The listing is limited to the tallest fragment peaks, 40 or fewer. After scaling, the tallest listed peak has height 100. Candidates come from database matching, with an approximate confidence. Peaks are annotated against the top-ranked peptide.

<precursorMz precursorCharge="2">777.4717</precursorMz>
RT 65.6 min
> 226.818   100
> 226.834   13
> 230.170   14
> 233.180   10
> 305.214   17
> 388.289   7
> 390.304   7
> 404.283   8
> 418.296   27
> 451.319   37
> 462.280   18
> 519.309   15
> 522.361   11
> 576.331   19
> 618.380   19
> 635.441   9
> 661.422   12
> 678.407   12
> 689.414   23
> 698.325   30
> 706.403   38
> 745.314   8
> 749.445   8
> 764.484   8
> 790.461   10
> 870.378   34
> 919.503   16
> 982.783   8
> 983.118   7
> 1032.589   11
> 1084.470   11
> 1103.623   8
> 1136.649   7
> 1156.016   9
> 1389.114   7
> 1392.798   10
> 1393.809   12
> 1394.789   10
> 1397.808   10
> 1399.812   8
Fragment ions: [(451.319, "y1"), (522.361, "y2"), (635.441, "y3"), (764.484, "y4"), (1136.649, "y8"), (418.296, "b1"), (618.380, "b3"), (689.414, "b4"), (790.461, "b5"), (919.503, "b6"), (1032.589, "b7"), (1103.623, "b8"), (390.304, "a1"), (661.422, "a4"), (305.214, "tag ion")]
Likeliest peptide: (+304.21)-LAEATELAK(+304.21)
Match confidence: 0.99
Chemical formula: C57[13C]14H122N12[15N]4O21
Calculated monoisotopic mass: 1552.9322 Da
Error: -2.1 ppm
Bonds covered: 7 of 8
From protein: ATP-dependent Clp protease subunit (clpA, Q6MNG8)
Organism: Bdellovibrio bacteriovorus
Observed mass: 1552.929 Da

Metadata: This one is from Bdellovibrio bacteriovorus HD100. Recorded for this sample: strain: HD100 and K-12 MG1655; material: cell pellet; genotype: wild type; medium: Ca/HEPES buffer. Enzyme used for proteolysis: trypsin. Measured on Orbitrap Fusion Lumos.